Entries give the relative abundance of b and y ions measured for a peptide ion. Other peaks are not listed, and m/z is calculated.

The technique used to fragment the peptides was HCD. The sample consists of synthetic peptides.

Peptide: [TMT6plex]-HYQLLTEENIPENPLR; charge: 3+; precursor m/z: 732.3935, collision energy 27
{175.119, 0.050} = y1|{288.203, 0.010} = y2|{329.679, 0.120} = b3²⁺|{363.201, 0.160} = y6²⁺|
{367.229, 0.020} = b1|{385.256, 0.040} = y3|{386.221, 0.250} = b4²⁺|{419.743, 0.020} = y7²⁺|
{442.763, 0.060} = b5²⁺|{493.287, 0.060} = b6²⁺|{499.299, 0.080} = y4|{530.292, 0.020} = b2|
{557.808, 0.090} = b7²⁺|{622.330, 0.260} = b8²⁺|{628.341, 0.040} = y5|{658.351, 0.100} = b3|
{679.351, 0.340} = b9²⁺|{725.394, 1.000} = y6|{735.893, 0.210} = b10²⁺|{771.435, 0.130} = b4|
{838.478, 0.080} = y7|{884.519, 0.180} = b5|{952.521, 0.110} = y8|{985.567, 0.070} = b6|
{1011.031, 0.010} = b15²⁺|{1081.564, 0.070} = y9|{1114.609, 0.030} = b7|{1210.606, 0.030} = y10|
{1243.652, 0.020} = b8|{1311.654, 0.060} = y11|{1357.695, 0.060} = b9|{1470.779, 0.040} = b10

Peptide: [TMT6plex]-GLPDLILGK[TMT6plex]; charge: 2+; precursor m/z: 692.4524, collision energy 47
{287.192, 1.000} = b1|{376.276, 0.150} = y1|{400.276, 0.420} = b2|{433.297, 0.300} = y2|
{546.381, 0.230} = y3|{612.355, 0.540} = b4|{659.465, 0.070} = y4|{725.440, 0.140} = b5|
{772.549, 0.050} = y5|{838.524, 0.050} = b6|{887.576, 0.010} = y6|{984.629, 0.040} = y7

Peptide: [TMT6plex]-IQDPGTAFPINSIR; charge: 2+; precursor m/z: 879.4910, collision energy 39
{175.119, 0.230} = y1|{288.203, 0.050} = y2|{343.254, 0.430} = b1|{375.235, 0.070} = y3|
{471.313, 0.270} = b2|{489.278, 0.040} = y4|{586.340, 1.000} = b3|{602.362, 0.010} = y5|
{683.393, 0.030} = b4|{699.415, 0.150} = y6|{740.414, 0.040} = b5|{841.462, 0.070} = b6|
{846.483, 0.060} = y7|{912.499, 0.130} = b7|{917.520, 0.050} = y8|{1018.568, 0.020} = y9|
{1059.567, 0.120} = b8|{1075.589, 0.030} = y10|{1156.620, 0.030} = b9|{1172.642, 0.880} = y11|
{1269.704, 0.010} = b10|{1287.669, 0.020} = y12|{1415.728, 0.020} = y13

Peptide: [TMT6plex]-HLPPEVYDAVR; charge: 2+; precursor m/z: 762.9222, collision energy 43
{175.119, 0.350} = y1|{274.187, 0.040} = y2|{345.224, 0.550} = y3|{367.229, 1.000} = b1|
{402.234, 0.040} = b5²⁺|{451.768, 0.010} = b6²⁺|{460.251, 0.040} = y4|{480.313, 0.270} = b2|
{523.269, 0.020} = y9²⁺|{623.315, 0.030} = y5|{722.383, 0.120} = y6|{803.461, 0.020} = b5|
{851.426, 0.040} = y7|{948.479, 0.110} = y8|{1045.531, 0.390} = y9|{1158.615, 0.090} = y10

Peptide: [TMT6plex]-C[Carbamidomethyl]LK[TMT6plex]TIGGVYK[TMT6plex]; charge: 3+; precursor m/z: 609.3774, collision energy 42
{376.276, 1.000} = y1|{390.201, 0.830} = b1|{430.775, 0.370} = b3²⁺|{481.299, 0.560} = b4²⁺|
{503.285, 0.250} = b2|{537.841, 0.180} = b5²⁺|{539.339, 0.570} = y2|{566.352, 0.230} = b6²⁺|
{594.862, 0.500} = b7²⁺|{638.407, 0.090} = y3|{644.397, 0.190} = b8²⁺|{662.424, 0.070} = y8²⁺|
{695.429, 0.220} = y4|{718.966, 0.100} = y9²⁺|{725.928, 0.040} = b9²⁺|{752.450, 0.650} = y5|
{860.543, 0.090} = b3|{865.534, 0.200} = y6|{961.591, 0.050} = b4|{966.582, 0.200} = y7|
{1131.696, 0.070} = b6|{1188.718, 0.050} = b7|{1287.786, 0.030} = b8

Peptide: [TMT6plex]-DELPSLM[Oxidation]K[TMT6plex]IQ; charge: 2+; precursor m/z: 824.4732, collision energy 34
{147.076, 0.030} = y1|{260.160, 0.010} = y2|{345.197, 0.400} = b1|{474.240, 1.000} = b2|
{531.315, 0.020} = y7²⁺|{587.324, 0.750} = b3|{617.418, 0.140} = y3|{684.377, 0.050} = b4|
{694.897, 0.170} = b8²⁺|{751.439, 0.140} = b9²⁺|{764.454, 0.050} = y4|{771.409, 0.120} = b5|
{877.538, 0.010} = y5|{884.493, 0.110} = b6|{1061.623, 0.100} = y7|{1174.707, 0.020} = y8

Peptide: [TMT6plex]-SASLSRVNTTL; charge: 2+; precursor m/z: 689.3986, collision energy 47
{132.102, 0.130} = y1|{233.150, 0.200} = y2|{317.202, 0.440} = b1|{388.239, 0.370} = b2|
{416.248, 0.160} = b6²⁺|{475.271, 1.000} = b3|{522.804, 0.040} = b8²⁺|{588.355, 0.680} = b4|
{623.851, 0.090} = b10²⁺|{675.387, 0.320} = b5|{703.410, 0.040} = y6|{790.442, 0.070} = y7|
{831.489, 0.020} = b6|{903.526, 0.030} = y8|{990.558, 0.060} = y9|{1061.595, 0.070} = y10

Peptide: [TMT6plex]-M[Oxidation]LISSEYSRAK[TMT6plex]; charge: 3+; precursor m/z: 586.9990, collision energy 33
{302.211, 0.050} = y3²⁺|{345.727, 0.050} = y4²⁺|{376.276, 0.340} = y1|{377.206, 0.130} = b1|
{427.258, 1.000} = y5²⁺|{447.313, 0.420} = y2|{490.290, 0.080} = b2|{491.780, 0.070} = y6²⁺|
{535.296, 0.090} = y7²⁺|{578.812, 0.180} = y8²⁺|{603.374, 0.090} = b3|{635.354, 0.160} = y9²⁺|
{656.842, 0.040} = b9²⁺|{690.406, 0.030} = b4|{691.896, 0.240} = y10²⁺|{777.438, 0.030} = b5|
{906.480, 0.120} = b6|{1069.544, 0.010} = b7|{1156.616, 0.020} = y8

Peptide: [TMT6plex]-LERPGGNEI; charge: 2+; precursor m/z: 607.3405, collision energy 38
{132.102, 0.179} = y1|{261.145, 0.051} = y2|{343.254, 0.359} = b1|{375.187, 0.038} = y3|
{420.250, 0.090} = b6²⁺|{472.297, 0.474} = b2|{477.272, 0.410} = b7²⁺|{541.793, 1.000} = b8²⁺|
{586.283, 0.526} = y6|{628.398, 0.218} = b3|{742.384, 0.282} = y7|{839.494, 0.064} = b6|
{871.427, 0.359} = y8|{953.537, 0.051} = b7

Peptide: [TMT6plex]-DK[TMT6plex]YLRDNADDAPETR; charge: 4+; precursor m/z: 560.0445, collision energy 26
{175.119, 0.070} = y1|{251.635, 0.060} = y4²⁺|{276.167, 1.000} = y2|{345.197, 0.020} = b1|
{351.731, 0.020} = b2²⁺|{378.906, 0.010} = b5³⁺|{417.248, 0.070} = b6³⁺|{455.263, 0.040} = b7³⁺|
{478.942, 0.030} = b8³⁺|{489.805, 0.020} = b4²⁺|{502.262, 0.080} = y4|{517.284, 0.560} = b9³⁺|
{555.626, 0.530} = b10³⁺|{573.299, 0.170} = y5|{579.305, 0.150} = b11³⁺|{611.656, 0.050} = b12³⁺|
{631.660, 0.020} = y14³⁺|{654.670, 0.790} = b13³⁺|{688.326, 0.100} = y6|{832.936, 0.020} = b10²⁺|
{868.454, 0.050} = b11²⁺|{988.433, 0.010} = y9

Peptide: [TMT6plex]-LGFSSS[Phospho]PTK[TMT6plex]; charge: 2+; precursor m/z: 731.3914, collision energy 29
{343.254, 0.290} = b1|{376.276, 0.360} = y1|{400.276, 0.100} = b2|{477.323, 0.020} = y2|
{547.344, 0.130} = b3|{574.376, 1.000} = y3|{634.376, 0.120} = b4|{721.408, 0.050} = b5|
{741.375, 0.010} = y4|{828.407, 0.010} = y5|{888.407, 0.020} = b6|{915.439, 0.020} = y6|
{1062.507, 0.010} = y7

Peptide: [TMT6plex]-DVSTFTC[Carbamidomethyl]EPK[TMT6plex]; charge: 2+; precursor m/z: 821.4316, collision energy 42
{345.197, 1.000} = b1|{376.276, 0.180} = y1|{444.266, 0.260} = b2|{473.328, 0.720} = y2|
{531.298, 0.240} = b3|{602.371, 0.030} = y3|{632.345, 0.170} = b4|{762.402, 0.050} = y4|
{779.414, 0.080} = b5|{863.449, 0.040} = y5|{880.461, 0.040} = b6|{1010.518, 0.010} = y6|
{1040.492, 0.020} = b7|{1169.535, 0.020} = b8

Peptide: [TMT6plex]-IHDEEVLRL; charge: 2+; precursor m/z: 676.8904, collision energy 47
{132.102, 0.060} = y1|{288.203, 0.410} = y2|{343.254, 1.000} = b1|{362.695, 0.860} = b4²⁺|
{401.287, 0.150} = y3|{427.216, 0.510} = b5²⁺|{480.313, 0.510} = b2|{500.355, 0.230} = y4|
{595.340, 0.790} = b3|{629.398, 0.160} = y5|{724.383, 0.510} = b4|{758.441, 0.450} = y6|
{853.425, 0.550} = b5|{873.468, 0.170} = y7|{1010.527, 0.180} = y8